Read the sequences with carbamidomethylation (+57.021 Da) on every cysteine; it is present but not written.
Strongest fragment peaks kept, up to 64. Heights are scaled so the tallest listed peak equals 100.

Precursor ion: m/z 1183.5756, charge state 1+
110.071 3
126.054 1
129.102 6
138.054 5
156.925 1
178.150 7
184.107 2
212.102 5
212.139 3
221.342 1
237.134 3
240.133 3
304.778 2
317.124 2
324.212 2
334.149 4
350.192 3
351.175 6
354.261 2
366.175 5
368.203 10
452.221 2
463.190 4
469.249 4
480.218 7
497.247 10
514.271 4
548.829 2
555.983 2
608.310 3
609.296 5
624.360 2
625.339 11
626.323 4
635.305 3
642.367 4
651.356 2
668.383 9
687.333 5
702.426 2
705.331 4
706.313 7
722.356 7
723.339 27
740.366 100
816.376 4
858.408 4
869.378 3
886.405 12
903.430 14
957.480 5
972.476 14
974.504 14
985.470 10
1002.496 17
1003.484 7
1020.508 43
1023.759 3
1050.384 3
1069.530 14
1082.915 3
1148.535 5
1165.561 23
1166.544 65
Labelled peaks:
687.33 y5
816.38 y6 +E
972.48 y7 +R
1069.53 y8 +P
212.10 b2 +NP
368.20 b3 +R
497.25 b4 +E
625.34 b5 +K
740.37 b6 +D
903.43 b7 +Y
1002.50 b8 +V
480.22 b4-NH3
608.31 b5-NH3
722.36 b6-H2O
723.34 b6-NH3
886.41 b7-NH3
985.47 b8-NH3
184.11 a2
469.25 a4
974.50 a8
1165.56 precursor-H2O
1166.54 precursor-NH3
626.32 internal-PREKD
Sequences that fit: {"NPREKDYVY": "99%"}
PTMs: none
Formula: C53H78N14O17
Precursor mass error: +1.2 ppm
Explained intensity: 67%
Bond coverage: 8 of 8
Protein: DNA damage-regulated autophagy modulator protein 1 (DRAM1, Q8N682)
Neutral mass: 1182.568 Da
Order not shown by the fragments: none

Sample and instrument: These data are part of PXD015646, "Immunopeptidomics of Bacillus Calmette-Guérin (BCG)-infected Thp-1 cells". Sample conditions: organism: Homo sapiens infected with Mycobacterium bovis BCG; strain: THP-1; material: macrophage-like cells (PMA-differentiated); treatment: infection with BCG-GFP; extract: HLA class I-bound peptides (W6/32 immunoprecipitation); fraction: pooled even HPLC fractions. A protease was not used on the sample before the peptides were measured. Spectra were acquired on Orbitrap Fusion Lumos.